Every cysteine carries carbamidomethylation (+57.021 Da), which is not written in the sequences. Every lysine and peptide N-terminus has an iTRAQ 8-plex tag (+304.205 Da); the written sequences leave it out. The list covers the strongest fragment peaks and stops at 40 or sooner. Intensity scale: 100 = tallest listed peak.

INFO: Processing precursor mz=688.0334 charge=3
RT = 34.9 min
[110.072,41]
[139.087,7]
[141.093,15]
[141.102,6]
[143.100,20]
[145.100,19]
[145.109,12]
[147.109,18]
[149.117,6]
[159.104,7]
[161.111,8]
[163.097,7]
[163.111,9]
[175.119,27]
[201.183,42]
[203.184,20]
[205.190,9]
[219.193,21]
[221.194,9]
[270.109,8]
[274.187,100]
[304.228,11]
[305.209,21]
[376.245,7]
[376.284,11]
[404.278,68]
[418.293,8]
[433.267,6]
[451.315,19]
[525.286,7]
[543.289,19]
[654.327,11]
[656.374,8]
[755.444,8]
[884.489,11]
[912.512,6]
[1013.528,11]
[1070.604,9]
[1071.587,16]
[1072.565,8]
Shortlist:
* VPEGPGAHEEVLPGDVR, 99%
Modified residues: only the fixed ones | Molecular formula: C83[13C]7H144N25[15N]O29 | Precursor error: -0.7 ppm | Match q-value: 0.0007 | Protein: Tenascin-X (TNXB, P22105) | Position in protein: 997-1013
Peak identities:
[110.072,41] = immonium H
[139.087,7] = ?
[141.093,15] = ?
[141.102,6] = ?
[143.100,20] = ?
[145.100,19] = ?
[145.109,12] = ?
[147.109,18] = ?
[149.117,6] = ?
[159.104,7] = ?
[161.111,8] = ?
[163.097,7] = ?
[163.111,9] = ?
[175.119,27] = y1
[201.183,42] = ?
[203.184,20] = ?
[205.190,9] = ?
[219.193,21] = ?
[221.194,9] = ?
[270.109,8] = internal PGD
[274.187,100] = y2
[304.228,11] = ?
[305.209,21] = ?
[376.245,7] = ?
[376.284,11] = a1
[404.278,68] = b1
[418.293,8] = ?
[433.267,6] = ?
[451.315,19] = ?
[525.286,7] = b8^2
[543.289,19] = y5
[654.327,11] = b10^2
[656.374,8] = y6
[755.444,8] = y7
[884.489,11] = y8
[912.512,6] = b7
[1013.528,11] = y9
[1070.604,9] = ?
[1071.587,16] = ?
[1072.565,8] = ?

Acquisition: The sample under study is from Homo sapiens. Proteolysis: trypsin. Recorded on Q Exactive.